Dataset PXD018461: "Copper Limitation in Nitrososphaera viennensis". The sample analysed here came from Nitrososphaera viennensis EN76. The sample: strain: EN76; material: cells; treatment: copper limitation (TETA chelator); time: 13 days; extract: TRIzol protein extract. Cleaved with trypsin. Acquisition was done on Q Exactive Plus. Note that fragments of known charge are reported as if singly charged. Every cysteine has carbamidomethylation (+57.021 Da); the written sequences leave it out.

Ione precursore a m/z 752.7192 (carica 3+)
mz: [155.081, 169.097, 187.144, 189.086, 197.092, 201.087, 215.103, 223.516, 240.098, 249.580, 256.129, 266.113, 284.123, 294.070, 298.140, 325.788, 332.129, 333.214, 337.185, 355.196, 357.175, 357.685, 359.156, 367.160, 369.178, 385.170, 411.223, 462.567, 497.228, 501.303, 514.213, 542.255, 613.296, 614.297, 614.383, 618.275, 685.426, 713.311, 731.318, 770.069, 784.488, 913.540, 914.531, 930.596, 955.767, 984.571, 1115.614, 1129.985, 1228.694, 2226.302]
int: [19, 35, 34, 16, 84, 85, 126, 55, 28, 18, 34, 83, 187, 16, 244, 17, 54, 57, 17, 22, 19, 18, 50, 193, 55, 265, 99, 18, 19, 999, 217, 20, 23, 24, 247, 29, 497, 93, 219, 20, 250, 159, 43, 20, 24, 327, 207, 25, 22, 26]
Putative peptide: [Acetyl]-ATSTEQAPAEIMAEVAIPASVK
Confidence: secure, 99%
Backbone bonds with an ion: 11 of 21
Precursor neutral mass: 2255.136 Da
Fragment annotation: [(169.097, "AP internal"), (189.086, "TS internal"), (197.092, "b2-H2O"), (201.087, "AE internal"), (215.103, "b2"), (256.129, "PAS internal"), (284.123, "b3-H2O"), (298.140, "PAE internal"), (332.129, "MAE internal"), (333.214, "y3"), (355.196, "PASV internal"), (359.156, "TEQ internal"), (369.178, "APAE internal"), (385.170, "b4-H2O"), (411.223, "PAEI internal"), (501.303, "y5"), (514.213, "b5-H2O"), (614.383, "y6"), (685.426, "y7"), (713.311, "b7-H2O"), (731.318, "b7"), (784.488, "y8"), (913.540, "y9"), (984.571, "y10"), (1115.614, "y11"), (1228.694, "y12")]